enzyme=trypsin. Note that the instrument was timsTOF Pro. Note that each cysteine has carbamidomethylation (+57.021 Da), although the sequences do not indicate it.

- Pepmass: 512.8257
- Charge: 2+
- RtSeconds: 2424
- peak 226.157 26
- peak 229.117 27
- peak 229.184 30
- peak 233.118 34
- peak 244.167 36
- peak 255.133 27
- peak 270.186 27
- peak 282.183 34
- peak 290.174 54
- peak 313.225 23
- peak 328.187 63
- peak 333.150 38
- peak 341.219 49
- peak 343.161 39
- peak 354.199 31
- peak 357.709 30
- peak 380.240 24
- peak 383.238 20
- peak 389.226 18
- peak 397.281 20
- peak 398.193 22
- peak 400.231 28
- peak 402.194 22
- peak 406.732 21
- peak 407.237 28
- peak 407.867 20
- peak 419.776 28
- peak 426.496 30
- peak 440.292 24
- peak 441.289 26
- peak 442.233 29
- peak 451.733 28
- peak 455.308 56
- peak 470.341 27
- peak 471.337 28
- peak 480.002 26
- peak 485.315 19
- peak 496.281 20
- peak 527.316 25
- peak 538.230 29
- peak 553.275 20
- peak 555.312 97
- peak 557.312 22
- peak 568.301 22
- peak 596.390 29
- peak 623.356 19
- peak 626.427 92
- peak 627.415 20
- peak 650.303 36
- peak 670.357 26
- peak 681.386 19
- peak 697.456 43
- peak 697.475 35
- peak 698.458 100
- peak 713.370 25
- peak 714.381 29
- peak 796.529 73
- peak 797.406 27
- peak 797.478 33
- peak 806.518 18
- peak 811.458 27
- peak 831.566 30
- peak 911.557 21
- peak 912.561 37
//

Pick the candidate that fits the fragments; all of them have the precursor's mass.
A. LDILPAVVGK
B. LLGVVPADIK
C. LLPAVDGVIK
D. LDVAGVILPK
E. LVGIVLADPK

The answer is D.

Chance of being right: 99%
Labelled peaks: 226.16 [y2-18], 229.12 [b2], 244.17 [y2], 328.19 [b3], 341.22 [internal AGVI], 343.16 [internal DVAG], 470.34 [y4], 527.32 [a6], 555.31 [b6], 626.43 [y6], 697.46 [y7], 796.53 [y8], 911.56 [y9]